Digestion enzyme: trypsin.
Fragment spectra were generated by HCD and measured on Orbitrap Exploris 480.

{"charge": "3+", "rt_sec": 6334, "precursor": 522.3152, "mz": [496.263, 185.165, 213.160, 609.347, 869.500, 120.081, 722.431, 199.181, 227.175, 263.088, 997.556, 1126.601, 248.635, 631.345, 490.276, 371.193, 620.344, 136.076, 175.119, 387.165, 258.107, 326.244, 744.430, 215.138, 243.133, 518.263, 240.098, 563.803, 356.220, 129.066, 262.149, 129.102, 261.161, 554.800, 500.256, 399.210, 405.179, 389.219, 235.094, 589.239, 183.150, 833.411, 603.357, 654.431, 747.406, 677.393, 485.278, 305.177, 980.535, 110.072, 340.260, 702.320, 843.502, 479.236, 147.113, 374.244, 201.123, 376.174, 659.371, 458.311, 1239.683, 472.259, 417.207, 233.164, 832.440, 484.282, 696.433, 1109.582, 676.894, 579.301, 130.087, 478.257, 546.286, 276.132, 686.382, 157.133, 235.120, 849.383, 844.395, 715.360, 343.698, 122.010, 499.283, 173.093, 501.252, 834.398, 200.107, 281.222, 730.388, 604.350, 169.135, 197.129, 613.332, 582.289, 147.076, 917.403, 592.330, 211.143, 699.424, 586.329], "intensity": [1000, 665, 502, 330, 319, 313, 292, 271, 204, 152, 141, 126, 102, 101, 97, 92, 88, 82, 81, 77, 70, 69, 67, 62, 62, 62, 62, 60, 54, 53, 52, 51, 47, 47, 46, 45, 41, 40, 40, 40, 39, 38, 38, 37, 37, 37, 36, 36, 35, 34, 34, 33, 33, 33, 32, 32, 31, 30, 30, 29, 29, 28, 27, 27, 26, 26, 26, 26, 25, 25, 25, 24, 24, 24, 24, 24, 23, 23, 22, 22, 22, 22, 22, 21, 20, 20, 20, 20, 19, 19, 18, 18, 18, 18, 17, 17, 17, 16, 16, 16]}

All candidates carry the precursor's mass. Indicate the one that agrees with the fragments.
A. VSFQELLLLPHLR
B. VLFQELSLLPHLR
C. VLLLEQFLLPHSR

C, that is, VLLLEQFLLPHSR.

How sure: firm
Annotated peaks: 175.119 [y1]; 262.149 [y2]; 399.210 [y3]; 200.107 [y3++]; 496.263 [y4]; 248.635 [y4++]; 609.347 [y5]; 305.177 [y5++]; 722.431 [y6]; 869.500 [y7]; 997.556 [y8]; 499.283 [y8++]; 1126.601 [y9]; 563.803 [y9++]; 1239.683 [y10]; 620.344 [y10++]; 676.894 [y11++]; 213.160 [b2]; 326.244 [b3]; 696.433 [b6]; 843.502 [b7]; 478.257 [y4-H2O]; 479.236 [y4-NH3]; 980.535 [y8-NH3]; 490.276 [y8-H2O++]; 1109.582 [y9-NH3]; 554.800 [y9-H2O++]; 185.165 [a2]; 183.150 [int. LP-CO]; 199.181 [int. LL-CO]; 211.143 [int. LP]; 215.138 [int. LE-CO]; 227.175 [int. LL]; 233.164 [int. FL-CO]; 235.120 [int. PH]; 240.098 [int. EQ-H2O]; 243.133 [int. LE]; 258.107 [int. EQ]; 261.161 [int. FL]; 276.132 [int. QF]; 340.260 [int. LLL]; 356.220 [int. LLE]; 371.193 [int. LEQ]; 374.244 [int. FLL]; 387.165 [int. EQF-H2O]; 389.219 [int. QFL]; 405.179 [int. EQF]; 518.263 [int. LEQF]; 110.072 [Imm-H]; 120.081 [Imm-F]; 677.393 [y11++ iso1]